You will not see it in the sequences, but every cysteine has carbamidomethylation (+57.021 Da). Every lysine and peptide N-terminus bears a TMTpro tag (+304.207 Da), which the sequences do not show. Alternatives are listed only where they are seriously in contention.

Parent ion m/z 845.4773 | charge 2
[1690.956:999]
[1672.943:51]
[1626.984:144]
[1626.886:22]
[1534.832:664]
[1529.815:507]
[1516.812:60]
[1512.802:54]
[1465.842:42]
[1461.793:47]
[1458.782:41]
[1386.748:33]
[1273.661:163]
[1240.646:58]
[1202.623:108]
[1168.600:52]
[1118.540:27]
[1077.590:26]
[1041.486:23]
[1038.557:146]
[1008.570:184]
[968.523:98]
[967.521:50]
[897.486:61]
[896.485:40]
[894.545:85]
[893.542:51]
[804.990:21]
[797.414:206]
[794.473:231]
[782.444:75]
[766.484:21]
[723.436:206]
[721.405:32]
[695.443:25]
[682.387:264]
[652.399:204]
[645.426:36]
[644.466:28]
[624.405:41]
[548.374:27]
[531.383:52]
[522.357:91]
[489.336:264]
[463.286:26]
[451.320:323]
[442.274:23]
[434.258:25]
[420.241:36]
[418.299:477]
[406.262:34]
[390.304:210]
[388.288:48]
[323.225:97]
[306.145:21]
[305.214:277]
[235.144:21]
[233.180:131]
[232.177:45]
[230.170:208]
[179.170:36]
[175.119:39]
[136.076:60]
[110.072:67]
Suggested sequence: IAYAAVDCAK, confident, 99%
Chemical formula: C63[13C]14H126N14[15N]4O21S
Theoretical neutral mass: 1688.9417 Da
Mass error: -1.0 ppm
Bonds covered: 9 of 9
From protein: Protein disulfide-isomerase A5 (PDIA5, A0A9F2PL14)
Order not shown by the fragments: none
Labelled peaks: 136.076 [immonium Y] | 305.214 [intact tag] | 306.145 [internal AYA] | 390.304 [a1] | 418.299 [b1] | 451.320 [y1] | 489.336 [b2] | 522.357 [y2] | 624.405 [a3] | 652.399 [b3] | 682.387 [y3] | 695.443 [a4] | 723.436 [b4] | 766.484 [a5] | 794.473 [b5] | 797.414 [y4] | 893.542 [b6] | 896.485 [y5] | 967.521 [y6] | 1008.570 [b7] | 1038.557 [y7] | 1168.600 [b8]

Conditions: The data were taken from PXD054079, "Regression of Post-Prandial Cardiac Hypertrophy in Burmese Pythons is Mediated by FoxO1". Species of origin: Python bivittatus. Experimental condition: material: heart ventricle tissue; mixed: pooled feeding timepoints (TMT multiplex). Proteolysis: trypsin. The data come from Q Exactive HF-X. Charge deconvolution was applied to those fragments whose charge was readable.